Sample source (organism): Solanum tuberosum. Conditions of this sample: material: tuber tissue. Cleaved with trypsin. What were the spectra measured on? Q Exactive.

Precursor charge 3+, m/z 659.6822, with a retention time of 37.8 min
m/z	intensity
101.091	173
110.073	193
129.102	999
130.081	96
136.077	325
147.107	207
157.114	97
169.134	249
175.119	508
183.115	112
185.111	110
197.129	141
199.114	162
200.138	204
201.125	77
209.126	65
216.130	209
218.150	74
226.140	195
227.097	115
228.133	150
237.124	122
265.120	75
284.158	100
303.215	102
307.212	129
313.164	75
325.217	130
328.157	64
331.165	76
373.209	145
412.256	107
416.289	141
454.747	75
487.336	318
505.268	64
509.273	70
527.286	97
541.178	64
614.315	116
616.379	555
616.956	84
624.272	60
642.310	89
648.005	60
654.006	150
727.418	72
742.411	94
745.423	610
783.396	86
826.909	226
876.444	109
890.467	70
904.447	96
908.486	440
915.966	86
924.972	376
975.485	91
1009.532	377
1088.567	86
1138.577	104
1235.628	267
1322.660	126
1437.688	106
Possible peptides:
1. KPVSKDSPETYEEALKR | 0.99
Modifications: none; Calculated monoisotopic mass: 1976.0215 Da; Precursor error: +1.7 ppm; Share of listed intensity explained: 60%; Cleavages seen: 15 of 16; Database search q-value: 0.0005; Neutral mass: 1976.025 Da; Order not shown by the fragments: A14-L15
Labelled peaks:
136.08	imm Y
169.13	PV-CO internal
175.12	y1
197.13	PV internal
200.14	y3-NH3(2+)
209.13	b2-NH3
237.12	TY-CO internal
265.12	TY internal
284.16	PVS internal
303.22	y2
307.21	b3-H2O
412.26	b4
454.75	y7(2+)
487.34	y4
505.27	y8(2+)
527.29	PVSKD internal
614.32	PVSKDS internal
616.38	y5
654.01	precursor-NH3(3+)
742.41	b7
745.42	y6
783.40	y13(2+)
826.91	y14(2+)
876.44	y15(2+)
890.47	y7-H2O
908.49	y7
915.97	y16-H2O(2+)
924.97	y16(2+)
1009.53	y8
1138.58	y9
1235.63	y10
1322.66	y11
1437.69	y12